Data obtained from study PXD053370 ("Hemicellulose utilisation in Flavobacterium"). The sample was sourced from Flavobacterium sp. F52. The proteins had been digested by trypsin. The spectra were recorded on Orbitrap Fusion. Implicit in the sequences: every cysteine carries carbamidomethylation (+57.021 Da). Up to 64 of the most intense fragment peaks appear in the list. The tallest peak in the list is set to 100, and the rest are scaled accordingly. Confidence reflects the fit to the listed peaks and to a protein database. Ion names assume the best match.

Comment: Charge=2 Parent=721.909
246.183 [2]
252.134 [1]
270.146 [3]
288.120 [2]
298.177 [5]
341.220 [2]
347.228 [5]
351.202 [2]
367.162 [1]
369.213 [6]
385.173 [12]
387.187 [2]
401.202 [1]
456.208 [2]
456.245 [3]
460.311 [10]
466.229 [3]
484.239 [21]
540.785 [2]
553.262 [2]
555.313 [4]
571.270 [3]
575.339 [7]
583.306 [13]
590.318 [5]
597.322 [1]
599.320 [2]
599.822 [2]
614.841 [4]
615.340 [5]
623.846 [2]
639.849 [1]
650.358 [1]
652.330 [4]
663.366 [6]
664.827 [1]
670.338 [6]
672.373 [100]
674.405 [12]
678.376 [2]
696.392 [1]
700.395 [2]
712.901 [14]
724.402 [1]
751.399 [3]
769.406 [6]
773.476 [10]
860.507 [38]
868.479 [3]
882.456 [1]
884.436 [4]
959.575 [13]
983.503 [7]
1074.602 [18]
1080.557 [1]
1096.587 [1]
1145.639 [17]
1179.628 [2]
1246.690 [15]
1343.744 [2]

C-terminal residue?
Lysine, K.

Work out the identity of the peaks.
246.183 [y2 +VK]; 347.228 [y3 +T]; 460.311 [y4 +L]; 575.339 [y5 +D]; 674.405 [y6 +V]; 773.476 [y7 +V]; 860.507 [y8 +S]; 959.575 [y9 +V]; 1074.602 [y10 +D]; 1145.639 [y11 +A]; 1246.690 [y12 +T]; 623.846 [y12++]; 1343.744 [y13 +P]; 672.373 [y13++]; 298.177 [b3 +VPT]; 369.213 [b4 +A]; 484.239 [b5 +D]; 583.306 [b6 +V]; 670.338 [b7 +S]; 769.406 [b8 +V]; 868.479 [b9 +V]; 983.503 [b10 +D]; 1096.587 [b11 +L]; 614.841 [y12-H2O++]; 615.340 [y12-NH3++]; 663.366 [y13-H2O++]; 351.202 [b4-H2O]; 466.229 [b5-H2O]; 652.330 [b7-H2O]; 751.399 [b8-H2O]; 1179.628 [b12-H2O]; 341.220 [a4]; 456.245 [a5]; 555.313 [a6]; 712.901 [precursor-H2O++]; 252.134 [internal-PTA-H2O]; 270.146 [internal-PTA]; 288.120 [internal-TAD]; 385.173 [internal-PTAD]; 387.187 [internal-TADV]; 401.202 [internal-DVSV]; 571.270 [internal-PTADVS]

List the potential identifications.
VPTADVSVVDLTVK
Conf.: 0.99

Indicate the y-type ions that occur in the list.
y2, y3, y4, y5, y6, y7, y8, y9, y10, y11, y12 and y13.